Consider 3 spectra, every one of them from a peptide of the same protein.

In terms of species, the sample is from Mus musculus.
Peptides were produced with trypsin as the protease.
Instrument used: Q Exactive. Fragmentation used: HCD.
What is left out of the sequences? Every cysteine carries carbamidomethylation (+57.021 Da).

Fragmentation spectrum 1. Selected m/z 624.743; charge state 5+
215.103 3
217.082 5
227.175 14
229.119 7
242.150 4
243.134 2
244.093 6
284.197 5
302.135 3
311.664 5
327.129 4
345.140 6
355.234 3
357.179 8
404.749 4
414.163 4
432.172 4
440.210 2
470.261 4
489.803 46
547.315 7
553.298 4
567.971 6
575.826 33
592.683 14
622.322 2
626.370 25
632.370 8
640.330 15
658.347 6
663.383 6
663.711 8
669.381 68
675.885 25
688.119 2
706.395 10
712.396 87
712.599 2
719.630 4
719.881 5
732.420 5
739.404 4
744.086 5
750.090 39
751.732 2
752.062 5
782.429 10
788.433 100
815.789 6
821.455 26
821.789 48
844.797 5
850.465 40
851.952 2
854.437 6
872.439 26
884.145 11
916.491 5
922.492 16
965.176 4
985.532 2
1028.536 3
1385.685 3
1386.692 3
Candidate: ILGADTSVDLEETGRVLSIGDGIARVHGLR
Reliability: 0.99
Alternatives: none found
Marked peaks: 215.103 [internal VD], 217.082 [internal DT], 227.175 [b2], 229.119 [internal DL], 242.150 [internal LGA], 243.134 [internal LE], 244.093 [internal GAD], 284.197 [b3], 302.135 [internal SVD], 345.140 [internal GADT], 355.234 [b4], 357.179 [internal LGAD], 404.749 [y7^2], 470.261 [b5], 489.803 [y9^2], 547.315 [y10^2], 553.298 [b6-H2O], 575.826 [y11^2], 592.683 [y17^3], 626.370 [y18^3], 632.370 [y12^2], 640.330 [b7-H2O], 658.347 [b7], 669.381 [y19^3], 675.885 [y13^2], 712.396 [y20^3], 732.420 [y14^2], 739.404 [b8-H2O], 750.090 [y21^3], 788.433 [y22^3], 821.455 [y23^3], 821.789 [y23^3+i], 850.465 [y24^3], 872.439 [b9], 884.145 [y25^3], 922.492 [y26^3], 965.176 [y28^3]

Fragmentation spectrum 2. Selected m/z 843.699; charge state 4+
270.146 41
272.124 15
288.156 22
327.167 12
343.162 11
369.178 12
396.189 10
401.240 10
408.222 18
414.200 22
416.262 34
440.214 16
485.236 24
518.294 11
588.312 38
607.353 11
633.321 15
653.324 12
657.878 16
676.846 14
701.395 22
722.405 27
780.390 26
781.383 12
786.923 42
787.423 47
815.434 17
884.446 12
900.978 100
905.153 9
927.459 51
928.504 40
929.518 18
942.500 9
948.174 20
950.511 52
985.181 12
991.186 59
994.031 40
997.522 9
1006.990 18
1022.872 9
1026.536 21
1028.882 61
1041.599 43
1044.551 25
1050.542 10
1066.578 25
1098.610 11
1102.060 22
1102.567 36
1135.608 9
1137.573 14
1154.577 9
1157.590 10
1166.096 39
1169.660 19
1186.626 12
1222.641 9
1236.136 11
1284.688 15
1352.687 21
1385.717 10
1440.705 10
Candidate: SSILEERILGADTSVDLEETGRVLSIGDGIAR
Reliability: 0.99
Alternatives: none found
Marked peaks: 270.146 [b3-H2O], 288.156 [b3], 343.162 [internal IGDG], 401.240 [b4], 408.222 [b7^2], 416.262 [y4], 588.312 [y6], 607.353 [y12^2], 657.878 [y13^2], 701.395 [y7], 722.405 [y14^2], 786.923 [y15^2], 787.423 [y15^2+i], 815.434 [b7], 900.978 [y17^2], 905.153 [y26^3], 928.504 [b8], 948.174 [y27^3], 950.511 [y18^2], 991.186 [y28^3], 994.031 [y19^2], 1028.882 [y29^3], 1041.599 [b9], 1044.551 [y20^2], 1066.578 [y30^3], 1098.610 [b10], 1102.060 [y21^2], 1102.567 [y21^2+i], 1137.573 [y22^2], 1157.590 [y23-NH3^2], 1166.096 [y23^2], 1169.660 [b11], 1222.641 [y24^2], 1236.136 [b23^2], 1284.688 [b12], 1385.717 [b13]

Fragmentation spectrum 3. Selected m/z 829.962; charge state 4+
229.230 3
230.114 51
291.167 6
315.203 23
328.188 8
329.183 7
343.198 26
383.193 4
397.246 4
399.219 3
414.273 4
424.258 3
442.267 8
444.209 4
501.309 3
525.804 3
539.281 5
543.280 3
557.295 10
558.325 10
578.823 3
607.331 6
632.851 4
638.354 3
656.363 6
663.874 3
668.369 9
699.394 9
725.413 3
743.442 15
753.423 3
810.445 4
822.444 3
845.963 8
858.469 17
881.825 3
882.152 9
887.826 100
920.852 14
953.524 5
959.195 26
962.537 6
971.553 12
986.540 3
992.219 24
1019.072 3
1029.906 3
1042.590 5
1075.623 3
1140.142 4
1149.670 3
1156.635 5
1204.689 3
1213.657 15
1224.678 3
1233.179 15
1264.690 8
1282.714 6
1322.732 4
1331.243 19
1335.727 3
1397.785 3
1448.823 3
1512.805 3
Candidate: TGAIVDVPVGEELLGRVVDALGNAIDGKGPIGSK
Reliability: 0.99
Alternatives: none found
Marked peaks: 230.114 [b3], 291.167 [y3], 315.203 [a4], 328.188 [internal IVD], 343.198 [b4], 383.193 [internal PVGE], 414.273 [a5], 424.258 [b5-H2O], 442.267 [b5], 501.309 [y5], 539.281 [b6-H2O], 557.295 [b6], 558.325 [y6], 578.823 [y12^2], 607.331 [y13^2], 638.354 [b7-H2O], 656.363 [b7], 663.874 [y14^2], 699.394 [y15^2], 743.442 [y8], 753.423 [b8], 822.444 [y25^3], 858.469 [y9], 887.826 [y27^3], 920.852 [y28^3], 959.195 [y29^3], 962.537 [y20^2], 971.553 [y10], 992.219 [y30^3], 1019.072 [y21^2], 1029.906 [y31^3], 1042.590 [y11], 1075.623 [y22^2], 1140.142 [y23^2], 1156.635 [y12], 1213.657 [y13], 1233.179 [y25^2], 1282.714 [y26^2], 1322.732 [y27-NH3^2], 1331.243 [y27^2], 1397.785 [y15], 1512.805 [y16]

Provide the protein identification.
ATP synthase F(1) complex subunit alpha, mitochondrial (Atp5f1a, Q03265).

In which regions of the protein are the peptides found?
SSILEERILGADTSVDLEETGRVLSIGDGIAR (52-83), ILGADTSVDLEETGRVLSIGDGIARVHGLR (59-88), TGAIVDVPVGEELLGRVVDALGNAIDGKGPIGSK (134-167).

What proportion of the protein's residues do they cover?
71 of 553 residues covered (13%).